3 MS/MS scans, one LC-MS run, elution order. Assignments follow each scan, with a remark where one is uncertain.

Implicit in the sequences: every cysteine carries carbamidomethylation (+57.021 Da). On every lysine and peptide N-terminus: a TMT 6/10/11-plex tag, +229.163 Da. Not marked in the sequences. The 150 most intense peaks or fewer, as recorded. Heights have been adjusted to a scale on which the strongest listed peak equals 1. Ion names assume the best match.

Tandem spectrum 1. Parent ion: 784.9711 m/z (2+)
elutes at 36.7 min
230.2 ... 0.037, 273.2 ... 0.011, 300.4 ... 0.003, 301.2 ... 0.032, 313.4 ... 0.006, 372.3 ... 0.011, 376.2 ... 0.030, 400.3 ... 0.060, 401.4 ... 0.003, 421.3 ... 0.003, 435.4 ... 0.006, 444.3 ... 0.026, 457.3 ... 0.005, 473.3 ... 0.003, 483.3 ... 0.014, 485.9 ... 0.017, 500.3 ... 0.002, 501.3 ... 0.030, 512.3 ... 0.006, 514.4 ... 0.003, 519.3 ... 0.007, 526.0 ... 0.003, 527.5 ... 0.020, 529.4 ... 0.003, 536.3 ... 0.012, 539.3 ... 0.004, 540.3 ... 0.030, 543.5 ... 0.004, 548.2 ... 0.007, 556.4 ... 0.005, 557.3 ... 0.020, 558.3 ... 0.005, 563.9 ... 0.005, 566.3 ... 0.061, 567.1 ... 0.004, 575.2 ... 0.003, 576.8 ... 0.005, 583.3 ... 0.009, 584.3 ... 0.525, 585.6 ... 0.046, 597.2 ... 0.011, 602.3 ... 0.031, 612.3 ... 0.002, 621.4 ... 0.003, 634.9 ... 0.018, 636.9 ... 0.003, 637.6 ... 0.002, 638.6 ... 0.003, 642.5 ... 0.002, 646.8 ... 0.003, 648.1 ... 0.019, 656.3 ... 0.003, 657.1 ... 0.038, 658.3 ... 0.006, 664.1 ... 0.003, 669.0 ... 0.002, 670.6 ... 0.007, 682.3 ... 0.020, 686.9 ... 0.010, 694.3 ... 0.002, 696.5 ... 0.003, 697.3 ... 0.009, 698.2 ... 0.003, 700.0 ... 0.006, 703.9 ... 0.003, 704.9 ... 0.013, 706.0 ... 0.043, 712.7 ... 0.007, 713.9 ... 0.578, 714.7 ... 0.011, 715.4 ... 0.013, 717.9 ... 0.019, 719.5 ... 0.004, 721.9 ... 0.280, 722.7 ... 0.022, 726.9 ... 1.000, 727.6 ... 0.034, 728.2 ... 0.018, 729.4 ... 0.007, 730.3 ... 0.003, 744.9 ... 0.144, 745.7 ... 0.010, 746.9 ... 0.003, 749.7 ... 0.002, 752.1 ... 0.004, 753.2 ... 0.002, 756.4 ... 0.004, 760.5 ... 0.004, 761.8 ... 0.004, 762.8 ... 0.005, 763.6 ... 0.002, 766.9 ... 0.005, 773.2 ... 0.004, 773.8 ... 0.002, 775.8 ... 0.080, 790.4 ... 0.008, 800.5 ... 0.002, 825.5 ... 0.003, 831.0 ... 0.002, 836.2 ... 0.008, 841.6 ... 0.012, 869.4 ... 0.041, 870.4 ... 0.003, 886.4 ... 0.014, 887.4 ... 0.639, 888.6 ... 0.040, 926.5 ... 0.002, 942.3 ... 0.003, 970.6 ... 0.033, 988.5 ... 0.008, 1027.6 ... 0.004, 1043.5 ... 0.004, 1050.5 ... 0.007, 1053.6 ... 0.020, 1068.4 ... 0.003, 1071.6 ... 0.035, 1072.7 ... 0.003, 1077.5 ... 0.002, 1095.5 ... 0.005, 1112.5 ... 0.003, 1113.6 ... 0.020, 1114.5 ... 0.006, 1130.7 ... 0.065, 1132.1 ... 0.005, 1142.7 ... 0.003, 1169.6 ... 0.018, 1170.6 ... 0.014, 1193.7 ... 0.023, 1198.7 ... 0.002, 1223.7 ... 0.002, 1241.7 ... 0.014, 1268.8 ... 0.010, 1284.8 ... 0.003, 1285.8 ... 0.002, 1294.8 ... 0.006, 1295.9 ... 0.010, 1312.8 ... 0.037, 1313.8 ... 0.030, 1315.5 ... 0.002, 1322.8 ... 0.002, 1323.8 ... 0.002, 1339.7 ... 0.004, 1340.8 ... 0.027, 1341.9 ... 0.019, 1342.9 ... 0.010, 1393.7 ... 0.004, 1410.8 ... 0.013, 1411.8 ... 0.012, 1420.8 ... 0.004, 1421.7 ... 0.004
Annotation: y4 at 887.4 | b4-H3PO4 at 584.3 | precursor-H2O^2 at 775.8 | b2 at 400.3 | y4 isotope at 888.6 | y6-H3PO4 at 1071.6 | y5-H3PO4 at 970.6 | b1 at 301.2 | y1 at 376.2 | b3 at 501.3 | y4^2 at 444.3 | b7 at 1193.7 | b4 at 682.3 | y6-H3PO4 isotope at 1072.7 | b2 isotope at 401.4
Peptide: AVTT[Phospho]PGKK
Confidence in the match: 99%
PTMs: phosphorylation on T4
Explained intensity: 32%
Species: Homo sapiens
Order not fixed by the main ion series: P5-K7

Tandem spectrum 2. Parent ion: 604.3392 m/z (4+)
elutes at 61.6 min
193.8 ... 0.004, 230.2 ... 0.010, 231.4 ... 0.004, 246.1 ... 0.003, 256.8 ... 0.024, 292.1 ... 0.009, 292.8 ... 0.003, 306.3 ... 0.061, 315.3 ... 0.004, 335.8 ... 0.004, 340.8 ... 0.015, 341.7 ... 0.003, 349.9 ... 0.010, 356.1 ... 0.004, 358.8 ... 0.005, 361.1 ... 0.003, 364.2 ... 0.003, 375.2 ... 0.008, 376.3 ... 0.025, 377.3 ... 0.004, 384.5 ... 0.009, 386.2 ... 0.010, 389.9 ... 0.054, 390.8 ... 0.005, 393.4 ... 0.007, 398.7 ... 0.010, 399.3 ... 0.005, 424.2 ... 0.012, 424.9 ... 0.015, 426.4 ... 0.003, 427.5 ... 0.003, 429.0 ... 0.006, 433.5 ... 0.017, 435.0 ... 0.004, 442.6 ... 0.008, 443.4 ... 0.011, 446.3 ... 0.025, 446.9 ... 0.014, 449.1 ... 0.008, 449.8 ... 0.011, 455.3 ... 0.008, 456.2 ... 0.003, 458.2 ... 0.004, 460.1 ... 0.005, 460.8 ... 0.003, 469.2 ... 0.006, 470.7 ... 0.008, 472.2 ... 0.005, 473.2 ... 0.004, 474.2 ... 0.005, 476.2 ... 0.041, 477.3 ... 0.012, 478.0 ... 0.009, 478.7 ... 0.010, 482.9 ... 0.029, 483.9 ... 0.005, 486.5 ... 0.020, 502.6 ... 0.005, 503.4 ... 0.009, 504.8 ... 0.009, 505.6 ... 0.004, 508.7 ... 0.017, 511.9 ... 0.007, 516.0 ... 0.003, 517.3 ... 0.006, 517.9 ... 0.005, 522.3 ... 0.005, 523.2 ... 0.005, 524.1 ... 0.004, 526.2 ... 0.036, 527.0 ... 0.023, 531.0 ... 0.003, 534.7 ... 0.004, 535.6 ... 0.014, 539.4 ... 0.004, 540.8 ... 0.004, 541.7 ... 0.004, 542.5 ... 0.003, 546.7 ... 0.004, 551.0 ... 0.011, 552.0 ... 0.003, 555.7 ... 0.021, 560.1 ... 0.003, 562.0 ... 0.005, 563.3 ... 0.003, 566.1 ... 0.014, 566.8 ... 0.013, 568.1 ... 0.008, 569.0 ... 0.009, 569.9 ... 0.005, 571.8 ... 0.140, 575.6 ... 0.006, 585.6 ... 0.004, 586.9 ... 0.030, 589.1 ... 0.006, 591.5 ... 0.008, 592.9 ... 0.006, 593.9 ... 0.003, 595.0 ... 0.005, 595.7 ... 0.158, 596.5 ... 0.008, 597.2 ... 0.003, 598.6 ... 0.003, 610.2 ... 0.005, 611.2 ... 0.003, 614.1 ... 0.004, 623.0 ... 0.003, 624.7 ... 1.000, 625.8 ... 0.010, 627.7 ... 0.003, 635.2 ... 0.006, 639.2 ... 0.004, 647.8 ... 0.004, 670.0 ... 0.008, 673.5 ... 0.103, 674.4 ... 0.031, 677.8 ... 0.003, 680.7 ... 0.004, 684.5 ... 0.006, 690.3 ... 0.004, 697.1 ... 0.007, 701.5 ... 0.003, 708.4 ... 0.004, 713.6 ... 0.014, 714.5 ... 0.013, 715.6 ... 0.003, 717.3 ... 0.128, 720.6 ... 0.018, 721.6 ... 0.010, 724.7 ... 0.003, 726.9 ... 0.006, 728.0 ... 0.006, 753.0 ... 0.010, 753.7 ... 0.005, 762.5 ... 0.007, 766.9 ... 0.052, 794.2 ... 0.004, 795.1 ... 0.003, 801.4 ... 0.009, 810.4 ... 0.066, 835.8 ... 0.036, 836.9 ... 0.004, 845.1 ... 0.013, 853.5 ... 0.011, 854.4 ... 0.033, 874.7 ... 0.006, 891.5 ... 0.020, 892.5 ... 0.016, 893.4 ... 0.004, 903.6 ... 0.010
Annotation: y7^2 at 624.7 | y9^2 at 717.3 | y8^2 at 673.5 | y10^2 at 766.9 | b10-H3PO4^3 at 476.2 | b8-H2O^2 at 526.2 | b13-H3PO4^2 at 854.4 | y1 at 376.3 | y6^2 at 446.3 | b3-H3PO4^2 at 256.8 | y6 at 891.5 | y1 isotope at 377.3
Peptide: RGS[Phospho]VSSVSPKPPSSFK
Confidence in the match: 80%
Could also be: RGSVSSVS[Phospho]PKPPSSFK [10%]
The doubt is over which residue is modified.
Species: Homo sapiens

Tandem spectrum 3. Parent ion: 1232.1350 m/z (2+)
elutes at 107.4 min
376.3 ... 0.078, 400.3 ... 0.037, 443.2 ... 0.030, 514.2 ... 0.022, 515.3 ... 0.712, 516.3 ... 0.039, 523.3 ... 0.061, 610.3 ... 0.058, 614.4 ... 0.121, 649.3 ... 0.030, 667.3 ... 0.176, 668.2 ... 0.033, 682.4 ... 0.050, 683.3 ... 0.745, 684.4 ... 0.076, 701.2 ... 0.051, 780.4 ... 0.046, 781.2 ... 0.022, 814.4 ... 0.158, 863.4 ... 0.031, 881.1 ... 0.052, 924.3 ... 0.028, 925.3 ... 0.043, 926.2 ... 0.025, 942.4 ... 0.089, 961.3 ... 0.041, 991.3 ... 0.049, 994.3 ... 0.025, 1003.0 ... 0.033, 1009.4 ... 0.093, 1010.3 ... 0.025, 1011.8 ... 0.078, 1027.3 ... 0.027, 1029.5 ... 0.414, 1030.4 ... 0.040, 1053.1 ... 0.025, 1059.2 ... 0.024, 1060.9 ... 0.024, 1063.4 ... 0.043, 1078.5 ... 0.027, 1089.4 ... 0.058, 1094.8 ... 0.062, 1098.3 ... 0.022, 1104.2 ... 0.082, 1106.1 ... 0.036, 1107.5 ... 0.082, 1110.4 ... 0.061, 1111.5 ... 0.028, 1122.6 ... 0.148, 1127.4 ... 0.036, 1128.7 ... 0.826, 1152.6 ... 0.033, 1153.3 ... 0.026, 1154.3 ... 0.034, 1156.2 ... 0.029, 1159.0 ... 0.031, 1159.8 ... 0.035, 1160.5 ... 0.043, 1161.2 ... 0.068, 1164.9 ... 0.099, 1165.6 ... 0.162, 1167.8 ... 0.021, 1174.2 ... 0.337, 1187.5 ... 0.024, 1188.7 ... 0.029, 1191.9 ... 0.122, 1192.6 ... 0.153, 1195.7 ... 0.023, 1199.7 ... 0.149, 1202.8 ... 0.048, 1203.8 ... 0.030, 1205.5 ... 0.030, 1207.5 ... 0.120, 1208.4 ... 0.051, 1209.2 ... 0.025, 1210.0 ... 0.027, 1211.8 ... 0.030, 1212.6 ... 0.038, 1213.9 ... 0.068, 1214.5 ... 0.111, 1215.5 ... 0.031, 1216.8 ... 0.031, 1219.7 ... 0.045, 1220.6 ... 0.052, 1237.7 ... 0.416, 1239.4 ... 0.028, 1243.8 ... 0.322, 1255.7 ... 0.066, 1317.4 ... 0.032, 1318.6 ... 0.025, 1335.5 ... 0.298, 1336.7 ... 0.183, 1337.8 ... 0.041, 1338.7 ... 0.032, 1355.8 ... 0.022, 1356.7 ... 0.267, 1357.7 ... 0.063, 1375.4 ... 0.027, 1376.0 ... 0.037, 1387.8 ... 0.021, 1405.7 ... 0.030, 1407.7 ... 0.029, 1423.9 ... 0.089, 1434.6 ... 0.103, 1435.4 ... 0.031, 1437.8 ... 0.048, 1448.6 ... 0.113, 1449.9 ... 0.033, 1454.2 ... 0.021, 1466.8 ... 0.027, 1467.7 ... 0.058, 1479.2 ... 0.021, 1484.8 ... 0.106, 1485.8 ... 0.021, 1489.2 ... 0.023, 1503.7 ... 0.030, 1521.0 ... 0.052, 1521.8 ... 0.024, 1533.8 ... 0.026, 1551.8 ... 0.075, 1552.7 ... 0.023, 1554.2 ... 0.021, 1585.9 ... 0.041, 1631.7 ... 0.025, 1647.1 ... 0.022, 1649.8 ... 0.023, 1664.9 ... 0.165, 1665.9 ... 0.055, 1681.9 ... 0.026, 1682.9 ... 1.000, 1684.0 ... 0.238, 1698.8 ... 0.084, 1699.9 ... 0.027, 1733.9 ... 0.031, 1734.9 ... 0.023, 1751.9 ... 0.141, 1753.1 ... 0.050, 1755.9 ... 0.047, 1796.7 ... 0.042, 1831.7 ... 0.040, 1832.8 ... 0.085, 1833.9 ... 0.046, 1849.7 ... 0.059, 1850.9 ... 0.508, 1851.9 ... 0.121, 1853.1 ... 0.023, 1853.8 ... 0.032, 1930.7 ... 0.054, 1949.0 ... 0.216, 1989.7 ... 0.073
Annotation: y13 at 1682.9 | y8 at 1128.7 | b5-H3PO4 at 683.3 | b3 at 515.3 | y15-H3PO4 at 1850.9 | b10-H3PO4 at 1237.7 | y7 at 1029.5 | y9 at 1243.8 | b10 at 1335.5 | y10 at 1356.7 | y13 isotope at 1684.0 | y15 at 1949.0 | y4 at 667.3 | y13-H2O at 1664.9 | y5 at 814.4 | a9 at 1192.6 | b9-H3PO4 at 1122.6 | y14-H3PO4 at 1751.9 | b4 at 614.4 | y15-H3PO4 isotope at 1851.9 | y11 at 1484.8 | b11 at 1434.6 | b8-H3PO4 at 1009.4 | y6 at 942.4 | b12-H3PO4 at 1423.9 | y14-NH3 at 1832.8 | b14-H3PO4 at 1698.8 | b8 at 1107.5 | y1 at 376.3 | b5-H3PO4 isotope at 684.4 | b13-H3PO4 at 1551.8 | y10 isotope at 1357.7 | y2 at 523.3 | y11-NH3 at 1467.7 | y3 at 610.3 | b8-H2O at 1089.4 | b9 at 1220.6 | y14-H3PO4 isotope at 1753.1 | b15-H3PO4 at 1755.9 | y14-NH3 isotope at 1833.9 | b6-H3PO4 at 780.4 | b14 at 1796.7 | y12 at 1585.9 | y7 isotope at 1030.4 | b3 isotope at 516.3 | b2 at 400.3 | y4 isotope at 668.2 | b15 at 1853.8 | b12-H2O at 1503.7 | y4-H2O at 649.3 | y11-H2O at 1466.8 | b14-H3PO4 isotope at 1699.9 | b13-H2O at 1631.7 | b8-H3PO4 isotope at 1010.3 | b13-H3PO4 isotope at 1552.7 | b13 at 1649.8 | y11 isotope at 1485.8
Peptide: LGDVS[Phospho]PTQIDVSQFGSFK
Confidence in the match: 95%
PTMs: phosphorylation on S5
Explained intensity: 67%
Species: Homo sapiens
Order not fixed by the main ion series: L1-G2

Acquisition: Source species: Homo sapiens. Nuclear/cytosolic fractionation; LysC/trypsin digestion, TMT labelling and pooling, Fe-NTA phosphopeptide enrichment, high-pH reversed-phase fractionation (6 fractions); nanoLC on Accucore150 C18, Orbitrap Fusion Lumos, SPS-MS3 TMT. Conditions of this sample: strain: HEK293T; material: cells; extract: phosphopeptide enrichment (Fe-NTA); fraction: 1. Cleaved with trypsin. The fragmentation method was CID, and the measurements were made on Orbitrap Fusion Lumos. The fragment scans are low resolution (about ±0.5 m/z).